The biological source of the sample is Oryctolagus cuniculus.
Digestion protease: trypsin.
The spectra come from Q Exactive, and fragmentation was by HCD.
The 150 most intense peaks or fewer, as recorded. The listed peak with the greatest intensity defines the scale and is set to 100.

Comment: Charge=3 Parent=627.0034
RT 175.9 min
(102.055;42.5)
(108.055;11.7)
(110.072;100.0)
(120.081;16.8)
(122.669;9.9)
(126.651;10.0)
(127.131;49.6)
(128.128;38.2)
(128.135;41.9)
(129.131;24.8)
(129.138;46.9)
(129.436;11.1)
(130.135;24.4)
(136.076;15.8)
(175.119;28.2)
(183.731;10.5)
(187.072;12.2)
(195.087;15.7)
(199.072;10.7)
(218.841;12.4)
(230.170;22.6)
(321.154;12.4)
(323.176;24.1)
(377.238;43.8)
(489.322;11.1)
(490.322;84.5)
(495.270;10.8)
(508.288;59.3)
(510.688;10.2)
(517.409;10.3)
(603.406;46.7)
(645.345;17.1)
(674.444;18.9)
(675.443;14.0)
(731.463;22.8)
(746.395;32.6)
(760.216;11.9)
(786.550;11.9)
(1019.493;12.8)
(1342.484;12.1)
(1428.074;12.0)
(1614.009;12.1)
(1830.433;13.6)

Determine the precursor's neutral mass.
Subtract 1.00728 from the m/z and multiply the result by 3: 1877.988 Da.

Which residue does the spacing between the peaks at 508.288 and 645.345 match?
The gap is 137.057, which matches histidine (H), residue mass 137.059.

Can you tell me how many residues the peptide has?
15 residues in total.

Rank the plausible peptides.
(tmt)-FLLAGETGDTHGLYR - very strong, 99%

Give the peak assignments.
175.119 = y1 +R | 508.288 = y4 +GLY | 645.345 = y5 +H | 323.176 = y5++ | 746.395 = y6 +T | 1019.493 = y9 +TGD | 377.238 = b1 +(tmt)-F | 490.322 = b2 +L | 603.406 = b3 +L | 674.444 = b4 +A | 731.463 = b5 +G | 321.154 = y2-NH3 | 187.072 = int. GE | 195.087 = int. HG | 102.055 = immonium E | 110.072 = immonium H | 120.081 = immonium F | 136.076 = immonium Y | 230.170 = whole tag | 127.131 = reporter ion | 128.128 = reporter ion | 128.135 = reporter ion | 129.131 = reporter ion | 129.138 = reporter ion | 130.135 = reporter ion | 675.443 = b4 13C

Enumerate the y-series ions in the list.
y1, y4, y5, y6 and y9.

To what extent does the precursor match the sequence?
Calculation gives m/z 627.0019, hence an error of +2.4 ppm.

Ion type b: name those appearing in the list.
b1, b2, b3, b4 and b5.

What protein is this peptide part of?
Alpha-1-B glycoprotein (A1BG, G1SYM4), residues 96 to 110.